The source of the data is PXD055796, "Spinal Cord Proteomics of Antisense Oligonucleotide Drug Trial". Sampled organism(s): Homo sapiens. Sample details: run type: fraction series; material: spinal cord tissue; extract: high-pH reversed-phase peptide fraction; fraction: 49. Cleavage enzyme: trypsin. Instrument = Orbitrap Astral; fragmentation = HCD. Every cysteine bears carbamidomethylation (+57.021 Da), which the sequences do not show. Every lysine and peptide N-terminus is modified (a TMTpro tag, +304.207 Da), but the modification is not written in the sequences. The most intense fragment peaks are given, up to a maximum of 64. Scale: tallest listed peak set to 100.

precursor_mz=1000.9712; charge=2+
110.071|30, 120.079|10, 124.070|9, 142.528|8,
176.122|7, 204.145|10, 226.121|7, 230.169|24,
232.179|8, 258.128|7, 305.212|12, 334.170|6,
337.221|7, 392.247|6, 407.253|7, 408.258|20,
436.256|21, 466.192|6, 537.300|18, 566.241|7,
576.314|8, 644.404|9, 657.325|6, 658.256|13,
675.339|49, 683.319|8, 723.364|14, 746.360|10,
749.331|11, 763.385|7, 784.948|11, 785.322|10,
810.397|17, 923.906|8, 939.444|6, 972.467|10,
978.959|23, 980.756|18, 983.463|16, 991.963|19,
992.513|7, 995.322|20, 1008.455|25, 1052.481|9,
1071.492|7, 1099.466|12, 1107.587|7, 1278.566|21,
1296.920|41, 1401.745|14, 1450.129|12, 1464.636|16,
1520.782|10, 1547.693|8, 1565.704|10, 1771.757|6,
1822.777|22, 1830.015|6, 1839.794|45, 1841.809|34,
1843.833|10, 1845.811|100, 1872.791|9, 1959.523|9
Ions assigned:
305.212 whole tag
408.258 a1
436.256 b1
537.300 b2
576.314 b3-H2O
657.325 y6-H2O
675.339 y6
723.364 b4
810.397 b5
939.444 b6
991.963 prec-H2O²⁺
1099.466 b7
1278.566 y11
1464.636 y13
ID: MTGESECLNPSTQSR (99%)
Molecular formula: C73[13C]7H134N22[15N]2O31S2
Intensity explained: 25%
Bond coverage: 7 of 14
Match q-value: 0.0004
From protein: STE20-like serine/threonine-protein kinase (SLK, Q9H2G2)
Taxon: Homo sapiens
Observed mass: 1999.928 Da
Residues the ladder does not order: G3-E4, L8-N9, P10-R15